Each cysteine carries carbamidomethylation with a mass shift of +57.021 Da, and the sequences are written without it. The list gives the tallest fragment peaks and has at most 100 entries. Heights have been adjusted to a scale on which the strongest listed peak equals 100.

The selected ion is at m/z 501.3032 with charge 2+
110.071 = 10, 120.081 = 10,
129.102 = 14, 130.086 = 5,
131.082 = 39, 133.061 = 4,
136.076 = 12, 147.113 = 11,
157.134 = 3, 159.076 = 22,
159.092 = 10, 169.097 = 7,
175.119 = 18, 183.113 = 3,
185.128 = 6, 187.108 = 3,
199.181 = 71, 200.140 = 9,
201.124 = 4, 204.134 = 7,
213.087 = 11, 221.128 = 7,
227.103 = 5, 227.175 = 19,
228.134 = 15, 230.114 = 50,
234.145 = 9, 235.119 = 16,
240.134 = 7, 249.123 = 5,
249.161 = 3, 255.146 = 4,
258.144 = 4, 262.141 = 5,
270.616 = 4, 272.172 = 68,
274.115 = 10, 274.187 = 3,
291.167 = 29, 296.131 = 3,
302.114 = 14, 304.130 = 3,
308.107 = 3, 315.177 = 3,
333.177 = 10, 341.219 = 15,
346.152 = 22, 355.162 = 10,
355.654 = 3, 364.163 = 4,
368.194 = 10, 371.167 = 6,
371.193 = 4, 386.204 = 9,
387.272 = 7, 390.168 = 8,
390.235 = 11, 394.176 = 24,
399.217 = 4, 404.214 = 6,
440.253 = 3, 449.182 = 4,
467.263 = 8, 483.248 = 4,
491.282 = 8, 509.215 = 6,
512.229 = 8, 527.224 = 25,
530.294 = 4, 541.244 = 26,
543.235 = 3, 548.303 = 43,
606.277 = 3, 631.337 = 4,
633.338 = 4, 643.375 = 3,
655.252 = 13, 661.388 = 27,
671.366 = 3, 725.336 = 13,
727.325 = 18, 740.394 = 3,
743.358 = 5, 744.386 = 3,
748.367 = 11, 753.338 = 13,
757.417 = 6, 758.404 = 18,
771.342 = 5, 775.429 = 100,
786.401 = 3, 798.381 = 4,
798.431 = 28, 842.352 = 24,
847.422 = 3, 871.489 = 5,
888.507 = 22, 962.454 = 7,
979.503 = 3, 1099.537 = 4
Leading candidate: IINLGTVSGK
Match probability: 0.99
Modifications: none
Elemental formula: C44H80N12O14
Theoretical neutral mass: 1000.5917 Da
Precursor error: +0.2 ppm
Share of listed intensity explained: 36%
Bond coverage: 9 of 9
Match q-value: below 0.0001
Measured neutral mass: 1000.592 Da
Order not shown by the fragments: none
Matched peaks: y1 = 147.113, y2 = 204.134, y3 = 291.167, y4 = 390.235, y5 = 491.282, y6 = 548.303, y7 = 661.388, y8 = 775.429, y9 = 888.507, b2 = 227.175, b3 = 341.219, y1-H2O = 129.102, y1-NH3 = 130.086, y2-NH3 = 187.108, y6-H2O = 530.294, y7-H2O = 643.375, y8-H2O = 757.417, y8-NH3 = 758.404, y9-NH3 = 871.489, a2 = 199.181, internal GTV-H2O = 240.134, internal GTV = 258.144, internal NLGT = 386.204

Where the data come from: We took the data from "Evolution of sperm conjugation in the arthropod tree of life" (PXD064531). Experimental condition: organism: Cuerna striata; material: spermatostyles (pooled from several males); extract: SDS-PAGE gel slice, in-gel tryptic digest; fraction: gel slice 3. Proteins were subjected to digestion with trypsin. Acquisition was done on Orbitrap Fusion Lumos.